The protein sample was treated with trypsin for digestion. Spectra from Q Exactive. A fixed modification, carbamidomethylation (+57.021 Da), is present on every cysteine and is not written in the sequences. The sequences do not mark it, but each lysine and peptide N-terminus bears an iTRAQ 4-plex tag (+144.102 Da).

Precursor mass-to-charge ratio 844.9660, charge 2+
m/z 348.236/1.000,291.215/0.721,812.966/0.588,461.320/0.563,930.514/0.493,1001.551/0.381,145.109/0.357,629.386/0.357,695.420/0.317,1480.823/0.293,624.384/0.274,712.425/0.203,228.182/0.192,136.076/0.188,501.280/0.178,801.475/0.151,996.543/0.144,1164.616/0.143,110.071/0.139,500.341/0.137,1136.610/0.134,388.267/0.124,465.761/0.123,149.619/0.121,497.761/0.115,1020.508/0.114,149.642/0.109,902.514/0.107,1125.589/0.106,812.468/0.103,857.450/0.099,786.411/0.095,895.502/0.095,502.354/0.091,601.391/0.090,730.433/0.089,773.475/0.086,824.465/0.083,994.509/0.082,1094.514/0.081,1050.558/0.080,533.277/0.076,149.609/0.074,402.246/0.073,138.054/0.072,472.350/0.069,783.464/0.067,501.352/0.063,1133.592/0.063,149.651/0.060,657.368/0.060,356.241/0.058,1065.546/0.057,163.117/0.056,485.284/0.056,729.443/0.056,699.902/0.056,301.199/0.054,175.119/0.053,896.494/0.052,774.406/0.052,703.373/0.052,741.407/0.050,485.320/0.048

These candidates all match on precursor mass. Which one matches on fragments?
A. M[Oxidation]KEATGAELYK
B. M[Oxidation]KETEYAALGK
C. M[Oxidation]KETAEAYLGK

Option: C; peptide: M[Oxidation]KETAEAYLGK. Ion types: b and y; matched: 4 for A, 6 for B and 13 for C.

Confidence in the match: 99%
Peak annotations:
immonium Y	136.08
cleaved tag	145.11
y1	291.22
y2	348.24
y3	461.32
b6++	497.76
b2-CH4SO	500.34
b7++	533.28
y4	624.38
b3-CH4SO	629.39
y5	695.42
b4-CH4SO	730.43
b5-CH4SO	801.48
p-CH4SO++	812.97
y6	824.47
y7	895.50
b6-CH4SO	930.51
b6	994.51
y8	996.54
b7-CH4SO	1001.55
b7	1065.55
y9	1125.59
b8-CH4SO	1164.62